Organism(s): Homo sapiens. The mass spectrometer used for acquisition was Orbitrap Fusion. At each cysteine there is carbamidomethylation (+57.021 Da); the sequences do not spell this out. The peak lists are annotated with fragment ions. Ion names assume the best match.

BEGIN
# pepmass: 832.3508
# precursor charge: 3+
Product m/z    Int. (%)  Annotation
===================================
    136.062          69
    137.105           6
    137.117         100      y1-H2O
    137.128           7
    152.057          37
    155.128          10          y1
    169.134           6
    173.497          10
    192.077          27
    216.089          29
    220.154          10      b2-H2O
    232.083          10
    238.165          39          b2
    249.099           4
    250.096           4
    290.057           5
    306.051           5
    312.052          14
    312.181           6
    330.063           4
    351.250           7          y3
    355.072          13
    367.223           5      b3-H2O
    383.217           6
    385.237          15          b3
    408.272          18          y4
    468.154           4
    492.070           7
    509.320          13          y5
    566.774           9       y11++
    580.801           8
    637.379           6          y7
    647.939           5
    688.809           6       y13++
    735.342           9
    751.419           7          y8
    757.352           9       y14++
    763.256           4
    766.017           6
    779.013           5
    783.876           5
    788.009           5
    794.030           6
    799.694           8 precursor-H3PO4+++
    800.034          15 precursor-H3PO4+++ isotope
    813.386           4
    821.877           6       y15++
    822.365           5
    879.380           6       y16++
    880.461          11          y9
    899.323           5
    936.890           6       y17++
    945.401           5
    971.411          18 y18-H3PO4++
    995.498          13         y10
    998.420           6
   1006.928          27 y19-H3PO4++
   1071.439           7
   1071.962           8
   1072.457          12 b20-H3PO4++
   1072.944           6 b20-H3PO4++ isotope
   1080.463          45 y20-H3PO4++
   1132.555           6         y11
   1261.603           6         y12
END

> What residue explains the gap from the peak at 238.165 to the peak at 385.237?
Gap of 147.072 observed, consistent with residue mass 147.068 for phenylalanine (F).

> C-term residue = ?
Lysine, symbol K.

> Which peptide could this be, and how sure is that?
TK[Label:13C(6)15N(2)]FAS[Phospho]DDEHDEHDENGATGPVK[Label:13C(6)15N(2)], 0.99

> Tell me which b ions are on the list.
b2 and b3.

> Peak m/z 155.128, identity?
m/z 155.128 is due to y1, that is, the last residue (K), charge 1+.

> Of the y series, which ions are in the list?
y1, y3, y4, y5, y7, y8, y9, y10, y11, y12, y13, y14, y15, y16 and y17.

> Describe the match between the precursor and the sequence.
Computed m/z 832.3492, giving +2.0 ppm error.